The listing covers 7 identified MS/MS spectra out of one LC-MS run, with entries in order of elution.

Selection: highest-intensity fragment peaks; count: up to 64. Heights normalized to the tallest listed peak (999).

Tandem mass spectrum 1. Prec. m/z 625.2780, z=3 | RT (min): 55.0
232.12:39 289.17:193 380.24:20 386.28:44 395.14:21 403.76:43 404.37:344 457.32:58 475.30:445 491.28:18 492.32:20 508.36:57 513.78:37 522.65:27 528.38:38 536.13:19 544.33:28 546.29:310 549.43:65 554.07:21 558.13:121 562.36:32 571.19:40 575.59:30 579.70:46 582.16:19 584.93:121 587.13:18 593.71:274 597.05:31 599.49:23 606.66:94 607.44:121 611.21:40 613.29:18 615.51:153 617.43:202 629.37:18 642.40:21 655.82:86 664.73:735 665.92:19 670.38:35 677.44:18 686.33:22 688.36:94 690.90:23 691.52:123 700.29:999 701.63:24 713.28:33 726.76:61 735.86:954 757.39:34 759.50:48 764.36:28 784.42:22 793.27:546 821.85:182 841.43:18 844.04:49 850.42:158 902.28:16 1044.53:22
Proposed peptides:
- GGYGGHGGGSDAAAAAAAADGGR (prob. 0.99)
Modified residues: none | Chemical formula: C74H112N28O30 | Precursor error: +1.2 ppm | Backbone bonds with an ion: 12 of 22 | Species: Trichonephila clavipes | Precursor neutral mass: 1872.812 Da
Fragment assignments: 232.12 is y2, 289.17 is y3, 386.28 is y4-H2O, 404.37 is y4, 457.32 is y5-H2O, 475.30 is y5, 522.65 is b13++, 528.38 is y6-H2O, 544.33 is y13++, 546.29 is y6, 558.13 is b14++, 584.93 is b15-H2O++, 593.71 is b15++, 606.66 is y22+++, 607.44 is y15-H2O++, 617.43 is y7, 655.82 is b17-H2O++, 664.73 is b17++, 670.38 is y8-H2O, 688.36 is y8, 691.52 is b18-H2O++, 700.29 is b9 or b18++, 735.86 is b19++, 759.50 is y9, 793.27 is b20++, 821.85 is b21++, 850.42 is b22++, 1044.53 is b13

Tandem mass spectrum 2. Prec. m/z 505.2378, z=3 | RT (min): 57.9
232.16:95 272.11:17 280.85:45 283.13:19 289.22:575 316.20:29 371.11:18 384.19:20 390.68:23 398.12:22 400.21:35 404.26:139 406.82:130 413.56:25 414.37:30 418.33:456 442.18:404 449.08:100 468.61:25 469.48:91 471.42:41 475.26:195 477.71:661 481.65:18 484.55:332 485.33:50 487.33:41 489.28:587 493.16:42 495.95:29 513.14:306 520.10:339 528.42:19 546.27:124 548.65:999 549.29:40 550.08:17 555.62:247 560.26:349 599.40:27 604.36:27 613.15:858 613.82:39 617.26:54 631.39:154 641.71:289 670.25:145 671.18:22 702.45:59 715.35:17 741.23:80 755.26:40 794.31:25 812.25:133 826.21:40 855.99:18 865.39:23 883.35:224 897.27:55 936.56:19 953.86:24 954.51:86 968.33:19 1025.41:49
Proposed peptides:
- GPGGDSGAAAAAAAAEGGR (prob. 0.99)
Modified residues: none | Chemical formula: C59H96N22O25 | Precursor error: -0.1 ppm | Backbone bonds with an ion: 10 of 18 | Species: Trichonephila clavipes | Precursor neutral mass: 1512.692 Da
Fragment assignments: 232.16 is y2, 280.85 is y6++, 289.22 is y3, 316.20 is y7++, 384.19 is b5, 400.21 is y4-H2O, 406.82 is b11++, 418.33 is y4, 442.18 is b12++, 477.71 is b13++, 489.28 is y5, 513.14 is b14++, 548.65 is b15++, 560.26 is y6, 599.40 is b8, 604.36 is b16-H2O++, 613.15 is b16++, 631.39 is y7, 641.71 is b17++, 670.25 is b9 or b18++, 702.45 is y8, 741.23 is b10, 812.25 is b11, 865.39 is b12-H2O, 883.35 is b12, 954.51 is b13, 1025.41 is b14

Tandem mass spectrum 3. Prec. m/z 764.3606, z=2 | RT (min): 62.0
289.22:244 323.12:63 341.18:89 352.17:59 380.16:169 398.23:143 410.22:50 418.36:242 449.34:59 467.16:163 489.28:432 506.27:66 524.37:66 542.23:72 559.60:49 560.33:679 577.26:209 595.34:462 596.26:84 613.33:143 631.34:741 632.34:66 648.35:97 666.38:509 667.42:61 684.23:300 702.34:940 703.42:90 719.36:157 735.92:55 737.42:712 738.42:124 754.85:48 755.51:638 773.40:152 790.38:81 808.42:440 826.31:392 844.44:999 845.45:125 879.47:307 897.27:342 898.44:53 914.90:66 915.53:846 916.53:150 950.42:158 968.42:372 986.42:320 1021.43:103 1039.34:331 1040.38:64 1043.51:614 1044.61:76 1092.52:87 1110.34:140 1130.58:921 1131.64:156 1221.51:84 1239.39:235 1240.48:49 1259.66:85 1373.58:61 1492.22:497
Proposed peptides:
- GPGGESGAAAAAAAAEGGR (prob. 0.99)
Modified residues: none | Chemical formula: C60H98N22O25 | Precursor error: -0.5 ppm | Backbone bonds with an ion: 15 of 18 | Precursor neutral mass: 1526.707 Da
Fragment assignments: 289.22 is y3, 380.16 is b5-H2O, 398.23 is b5, 418.36 is y4, 467.16 is b6-H2O, 489.28 is y5, 524.37 is b7-H2O, 560.33 is y6, 595.34 is b8-H2O, 596.26 is b8-H2O M+1, 613.33 is b8, 631.34 is y7, 632.34 is y7 M+1, 666.38 is b9-H2O, 667.42 is b9-H2O M+1, 684.23 is b9, 702.34 is y8, 703.42 is y8 M+1, 735.92 is y18++, 755.51 is prec-H2O++, 773.40 is y9, 808.42 is b11-H2O, 826.31 is b11, 844.44 is y10, 845.45 is y10 M+1, 879.47 is b12-H2O, 897.27 is b12, 915.53 is y11, 916.53 is y11 M+1, 950.42 is b13-H2O, 968.42 is b13, 986.42 is y12, 1021.43 is b14-H2O, 1039.34 is b14, 1040.38 is b14 M+1, 1043.51 is y13, 1044.61 is y13 M+1, 1092.52 is b15-H2O, 1110.34 is b15, 1130.58 is y14, 1131.64 is y14 M+1, 1221.51 is b16-H2O, 1239.39 is b16, 1240.48 is b16 M+1, 1259.66 is y15, 1373.58 is y17

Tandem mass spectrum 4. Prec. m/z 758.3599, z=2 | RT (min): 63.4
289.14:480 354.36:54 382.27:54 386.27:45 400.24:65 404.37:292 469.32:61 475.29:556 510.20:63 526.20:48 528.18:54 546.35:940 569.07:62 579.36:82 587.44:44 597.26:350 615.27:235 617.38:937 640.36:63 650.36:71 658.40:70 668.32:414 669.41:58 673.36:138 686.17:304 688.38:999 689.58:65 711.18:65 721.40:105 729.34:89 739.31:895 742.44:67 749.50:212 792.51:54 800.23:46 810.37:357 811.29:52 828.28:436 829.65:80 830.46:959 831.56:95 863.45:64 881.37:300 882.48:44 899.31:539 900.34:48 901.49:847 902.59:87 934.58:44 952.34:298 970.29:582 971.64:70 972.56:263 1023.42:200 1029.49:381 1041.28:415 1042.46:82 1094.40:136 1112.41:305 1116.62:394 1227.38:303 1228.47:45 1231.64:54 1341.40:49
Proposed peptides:
- GLGGDSGAAAAAAAADGGR (prob. 0.99)
Modified residues: none | Chemical formula: C59H98N22O25 | Precursor error: -1.4 ppm | Backbone bonds with an ion: 13 of 18 | Precursor neutral mass: 1514.705 Da
Fragment assignments: 289.14 is y3, 382.27 is b5-H2O, 386.27 is y4-H2O, 400.24 is b5, 404.37 is y4, 469.32 is b6-H2O, 475.29 is y5, 526.20 is b7-H2O, 528.18 is y6-H2O, 546.35 is y6, 587.44 is a8, 597.26 is b8-H2O, 615.27 is b8, 617.38 is y7, 658.40 is a9, 668.32 is b9-H2O, 669.41 is b9-H2O M+1, 673.36 is y17++, 686.17 is b9, 688.38 is y8, 689.58 is y8 M+1, 729.34 is a10, 739.31 is b10-H2O, 742.44 is y9-NH3, 749.50 is prec-H2O++, 810.37 is b11-H2O, 811.29 is b11-H2O M+1, 828.28 is b11, 830.46 is y10, 831.56 is y10 M+1, 881.37 is b12-H2O, 882.48 is b12-H2O M+1, 899.31 is b12, 900.34 is b12 M+1, 901.49 is y11, 902.59 is y11 M+1, 952.34 is b13-H2O, 970.29 is b13, 972.56 is y12, 1023.42 is b14-H2O, 1029.49 is y13, 1041.28 is b14, 1042.46 is b14 M+1, 1094.40 is b15-H2O, 1112.41 is b15, 1116.62 is y14, 1227.38 is b16, 1228.47 is b16 M+1, 1231.64 is y15

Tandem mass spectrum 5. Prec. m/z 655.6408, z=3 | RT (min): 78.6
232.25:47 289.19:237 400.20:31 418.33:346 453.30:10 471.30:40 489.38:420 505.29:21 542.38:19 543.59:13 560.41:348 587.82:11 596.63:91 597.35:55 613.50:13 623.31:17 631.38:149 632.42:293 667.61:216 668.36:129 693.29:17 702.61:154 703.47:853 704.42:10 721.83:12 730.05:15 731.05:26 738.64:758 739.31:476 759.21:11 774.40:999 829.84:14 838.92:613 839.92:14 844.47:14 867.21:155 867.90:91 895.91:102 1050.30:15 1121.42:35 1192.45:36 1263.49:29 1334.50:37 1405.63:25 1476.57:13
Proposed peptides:
- GGYGGLGGGSDTAAAAAAAAEGGR (prob. 0.90)
Modified residues: none | Chemical formula: C79H125N27O32 | Precursor error: +1.1 ppm | Backbone bonds with an ion: 11 of 23 | Species: Trichonephila clavipes | Precursor neutral mass: 1963.901 Da
Fragment assignments: 232.25 is y2, 289.19 is y3, 400.20 is y4-H2O, 418.33 is y4, 471.30 is y5-H2O, 489.38 is y5, 505.29 is b6, 560.41 is y6, 596.63 is b15++, 631.38 is y7, 632.42 is b16++, 667.61 is b17++, 702.61 is y17++ or y8, 703.47 is b18++, 731.05 is y18++, 738.64 is b19++, 774.40 is b20++, 838.92 is b21++, 867.21 is b22++, 895.91 is b23++, 1121.42 is b14, 1192.45 is b15, 1263.49 is b16, 1334.50 is b17, 1405.63 is b18

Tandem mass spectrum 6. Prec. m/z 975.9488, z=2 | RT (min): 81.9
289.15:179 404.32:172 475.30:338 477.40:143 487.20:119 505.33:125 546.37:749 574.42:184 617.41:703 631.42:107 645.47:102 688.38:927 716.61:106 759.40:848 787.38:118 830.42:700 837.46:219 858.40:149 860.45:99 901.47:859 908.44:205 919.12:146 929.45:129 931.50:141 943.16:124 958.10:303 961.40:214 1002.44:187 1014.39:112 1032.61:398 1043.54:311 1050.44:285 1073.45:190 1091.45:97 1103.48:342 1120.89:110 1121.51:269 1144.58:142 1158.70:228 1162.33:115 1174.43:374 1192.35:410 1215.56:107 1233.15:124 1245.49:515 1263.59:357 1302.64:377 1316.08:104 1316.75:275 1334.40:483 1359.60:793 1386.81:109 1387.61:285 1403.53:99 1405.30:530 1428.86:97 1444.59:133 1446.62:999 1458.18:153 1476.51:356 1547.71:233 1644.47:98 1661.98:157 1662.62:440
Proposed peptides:
- GGYGGLGGSSDAAAAAAAAADGGR (prob. 0.99)
Modified residues: none | Chemical formula: C78H123N27O32 | Precursor error: +0.2 ppm | Backbone bonds with an ion: 15 of 23 | Species: Trichonephila clavipes | Precursor neutral mass: 1949.883 Da
Fragment assignments: 289.15 is y3, 404.32 is y4, 475.30 is y5, 477.40 is a6, 487.20 is b6-H2O, 505.33 is b6, 546.37 is y6, 617.41 is y7, 688.38 is y8, 759.40 is y9, 830.42 is y10, 837.46 is y21++, 901.47 is y11, 908.44 is b11, 919.12 is y22++, 961.40 is b12-H2O, 1043.54 is y13, 1050.44 is b13, 1103.48 is b14-H2O, 1121.51 is b14, 1158.70 is y14, 1174.43 is b15-H2O, 1192.35 is b15, 1245.49 is y15, 1263.59 is b16, 1316.75 is b17-H2O, 1334.40 is b17, 1387.61 is b18-H2O, 1446.62 is y18, 1476.51 is b19, 1547.71 is b20, 1662.62 is b21

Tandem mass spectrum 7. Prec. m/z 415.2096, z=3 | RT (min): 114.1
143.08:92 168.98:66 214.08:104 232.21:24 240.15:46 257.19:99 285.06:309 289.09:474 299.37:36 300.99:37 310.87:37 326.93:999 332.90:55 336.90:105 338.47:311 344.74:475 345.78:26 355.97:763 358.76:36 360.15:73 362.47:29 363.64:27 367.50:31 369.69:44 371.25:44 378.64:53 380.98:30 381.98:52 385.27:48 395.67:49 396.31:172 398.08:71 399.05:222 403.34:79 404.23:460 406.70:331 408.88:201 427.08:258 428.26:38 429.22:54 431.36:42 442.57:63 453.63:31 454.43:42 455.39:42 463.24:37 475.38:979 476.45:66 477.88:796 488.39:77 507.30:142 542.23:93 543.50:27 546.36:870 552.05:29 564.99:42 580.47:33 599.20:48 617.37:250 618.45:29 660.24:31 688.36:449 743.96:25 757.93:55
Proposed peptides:
- AAGGAAAGAASGAAGGR (prob. 0.90)
Modified residues: none | Chemical formula: C48H82N20O19 | Precursor error: +0.4 ppm | Backbone bonds with an ion: 8 of 16 | Species: Trichonephila clavipes | Precursor neutral mass: 1242.607 Da
Fragment assignments: 143.08 is b2, 214.08 is y2-H2O, 232.21 is y2, 257.19 is b4, 289.09 is y3, 360.15 is y4, 399.05 is b6, 431.36 is y5, 488.39 is y6, 542.23 is y15-H2O++

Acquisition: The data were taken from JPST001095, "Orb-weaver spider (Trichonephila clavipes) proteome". Material from Trichonephila clavipes was analysed. Conditions of this sample: material: dragline silk. Proteins were proteolysed with trypsin. Data were collected on LTQ Orbitrap. Fragment masses are of low resolution, good to about 0.5 m/z.